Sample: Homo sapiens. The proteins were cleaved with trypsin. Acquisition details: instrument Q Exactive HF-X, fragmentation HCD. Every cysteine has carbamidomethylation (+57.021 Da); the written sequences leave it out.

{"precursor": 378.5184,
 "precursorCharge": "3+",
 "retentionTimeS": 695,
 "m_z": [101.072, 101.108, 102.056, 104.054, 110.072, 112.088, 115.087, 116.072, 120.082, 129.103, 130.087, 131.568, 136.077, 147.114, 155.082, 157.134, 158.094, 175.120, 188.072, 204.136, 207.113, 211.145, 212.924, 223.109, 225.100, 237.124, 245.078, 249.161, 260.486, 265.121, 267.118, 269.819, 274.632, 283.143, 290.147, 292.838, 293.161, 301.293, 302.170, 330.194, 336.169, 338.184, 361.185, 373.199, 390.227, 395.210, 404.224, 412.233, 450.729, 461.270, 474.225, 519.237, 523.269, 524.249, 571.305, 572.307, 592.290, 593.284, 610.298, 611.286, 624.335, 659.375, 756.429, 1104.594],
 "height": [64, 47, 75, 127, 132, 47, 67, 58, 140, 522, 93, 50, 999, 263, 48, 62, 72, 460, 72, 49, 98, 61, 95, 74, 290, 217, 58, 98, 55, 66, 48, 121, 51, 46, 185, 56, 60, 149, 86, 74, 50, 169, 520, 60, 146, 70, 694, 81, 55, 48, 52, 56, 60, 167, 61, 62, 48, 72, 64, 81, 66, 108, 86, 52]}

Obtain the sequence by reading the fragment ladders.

The precursor appears at m/z 378.5184 with charge 3+; its neutral mass is 1132.533 Da.

y series, read from the C-terminus, starting from water plus a proton (19.018):
y1 175.120: +156.102 = R
y2 290.147: +115.027 = D
y3 361.185: +71.038 = A
y4 524.249: +163.064 = Y
y5 611.286: +87.037 = S
Gap from the last y ion to MH+: 522.25 = a gap, not read here

b-ion series, N-terminus onward, starting at 1.007 (a proton):
b2 225.100: +224.093 = maybe H + S; order not shown
b3 338.184: +113.084 = L/I
b4 395.210: +57.026 = G
b5 523.269: +128.059 = Q
b6 610.298: +87.029 = S

These singly charged ions give only part of the sequence: [gap 224.093]LGQSYADR. Each L may be isoleucine.

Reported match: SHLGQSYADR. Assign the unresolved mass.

224.093 = SH (calculated 224.091)
The peptide's calculated mass is 1132.526 Da.

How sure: confident, 99%
Identified fragments: 101.072 -> Imm-Q, 110.072 -> Imm-H, 112.088 -> Imm-R-NH3, 136.077 -> Imm-Y, 158.094 -> y1-NH3, 175.120 -> y1, 225.100 -> b2, 290.147 -> y2, 338.184 -> b3, 361.185 -> y3, 395.210 -> b4, 523.269 -> b5, 524.249 -> y4, 592.290 -> b6-H2O, 610.298 -> b6, 611.286 -> y5